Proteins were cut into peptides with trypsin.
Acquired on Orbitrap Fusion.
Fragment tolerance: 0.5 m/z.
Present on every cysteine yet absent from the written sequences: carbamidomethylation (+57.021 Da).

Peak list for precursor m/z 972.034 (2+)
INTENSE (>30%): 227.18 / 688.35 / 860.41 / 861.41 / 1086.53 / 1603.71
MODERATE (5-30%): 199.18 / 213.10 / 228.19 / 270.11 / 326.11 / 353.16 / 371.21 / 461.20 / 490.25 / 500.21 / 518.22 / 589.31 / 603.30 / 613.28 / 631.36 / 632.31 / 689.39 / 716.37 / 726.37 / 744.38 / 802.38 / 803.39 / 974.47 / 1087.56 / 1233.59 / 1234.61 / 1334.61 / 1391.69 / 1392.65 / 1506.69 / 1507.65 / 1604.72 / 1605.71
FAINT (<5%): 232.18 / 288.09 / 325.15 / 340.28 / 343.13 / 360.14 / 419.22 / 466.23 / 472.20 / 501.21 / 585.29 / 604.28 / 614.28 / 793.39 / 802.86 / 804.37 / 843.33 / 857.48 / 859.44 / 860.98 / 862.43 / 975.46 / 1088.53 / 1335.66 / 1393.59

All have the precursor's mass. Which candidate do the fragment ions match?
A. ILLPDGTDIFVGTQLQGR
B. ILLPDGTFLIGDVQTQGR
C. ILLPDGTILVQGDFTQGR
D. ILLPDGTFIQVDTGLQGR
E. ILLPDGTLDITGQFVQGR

Answer: B

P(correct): 0.99
Ion assignments: 199.18 a2, 227.18 b2, 232.18 y2, 340.28 b3, 343.13 y3-NH3, 360.14 y3, 419.22 b4-H2O, 461.20 y4, 589.31 y5, 688.35 y6, 689.39 y6 iso1, 793.39 y15-H2O(2+), 802.38 y15(2+), 803.39 y7, 804.37 y7 iso1, 843.33 y8-NH3, 857.48 b8, 860.41 y8, 1086.53 y10, 1087.56 y10 iso1, 1233.59 y11, 1234.61 y11 iso1, 1334.61 y12, 1335.66 y12 iso1, 1391.69 y13, 1392.65 y13 iso1, 1506.69 y14, 1507.65 y14 iso1, 1603.71 y15, 1604.72 y15 iso1